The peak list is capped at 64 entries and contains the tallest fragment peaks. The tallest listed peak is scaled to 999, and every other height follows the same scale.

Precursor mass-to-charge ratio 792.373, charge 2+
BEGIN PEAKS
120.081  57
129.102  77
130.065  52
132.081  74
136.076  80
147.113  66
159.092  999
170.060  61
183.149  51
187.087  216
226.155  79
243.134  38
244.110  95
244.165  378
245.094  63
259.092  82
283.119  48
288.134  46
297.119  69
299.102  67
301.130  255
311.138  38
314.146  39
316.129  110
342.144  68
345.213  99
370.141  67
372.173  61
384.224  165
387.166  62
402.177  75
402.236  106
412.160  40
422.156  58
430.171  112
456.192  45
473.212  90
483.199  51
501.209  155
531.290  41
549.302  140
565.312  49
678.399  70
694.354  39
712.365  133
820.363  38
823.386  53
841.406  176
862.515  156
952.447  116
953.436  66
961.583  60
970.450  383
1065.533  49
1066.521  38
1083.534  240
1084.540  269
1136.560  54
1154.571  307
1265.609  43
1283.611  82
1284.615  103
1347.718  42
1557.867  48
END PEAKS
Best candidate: GGWEAIEEYFGTPK, 99%
Modified residues: none
Calculated mass: 1582.7304 Da
Cleavages seen: 11 of 13
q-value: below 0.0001
From protein: BAX (MEDL_7787, A0A8S3Q714)
Taxon: Mytilus edulis
Matched peaks: immonium W (159.092) | y8+ (970.450) | y2+ (244.165) | y10+ (1154.571) | y9+ isotope (1084.540) | b3+ (301.130) | y9+ (1083.534) | y7+ (841.406) | y4-H2O+ (384.224) | b5+ (501.209) | y5+ (549.302) | y6+ (712.365) | y8-H2O+ (952.447) | b4+ (430.171) | int. WE (316.129) | y4+ (402.236) | y11+ isotope (1284.615) | y3+ (345.213) | int. GW (244.110) | a5+ (473.212) | y11+ (1283.611) | int. EE (259.092) | immonium Y (136.076) | y2-H2O+ (226.155) | y1-H2O+ (129.102) | a4+ (402.177) | y1+ (147.113) | int. WEA (387.166) | int. IEE (372.173) | int. EEY (422.156) | immonium F (120.081) | y10-H2O+ (1136.560) | b5-H2O+ (483.199) | y9-H2O+ (1065.533) | b3-H2O+ (283.119) | int. WE-CO (288.134) | y11-H2O+ (1265.609) | y5-H2O+ (531.290) | b4-H2O+ (412.160) | y6-H2O+ (694.354) | int. YF (311.138) | int. IE (243.134)
Another precursor seems to contribute: QGQYVPM(ox)PIEEQVAIIYAGVR, 3+, precursor 793.08. Ions: b3+ (314.146) | y5+ (565.312) | b7+ (820.363) | y8+ (862.515) | y9+ (961.583) | y12+ (1347.718) | y14+ (1557.867)

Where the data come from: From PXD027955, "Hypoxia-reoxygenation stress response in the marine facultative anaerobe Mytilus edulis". Sample source (organism): Mytilus edulis. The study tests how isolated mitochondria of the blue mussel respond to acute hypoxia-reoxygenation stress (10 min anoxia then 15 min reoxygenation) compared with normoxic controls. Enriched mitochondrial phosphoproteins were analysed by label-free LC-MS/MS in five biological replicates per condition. The protein sample was treated with trypsin for digestion. Tandem mass spectra were obtained on Q Exactive.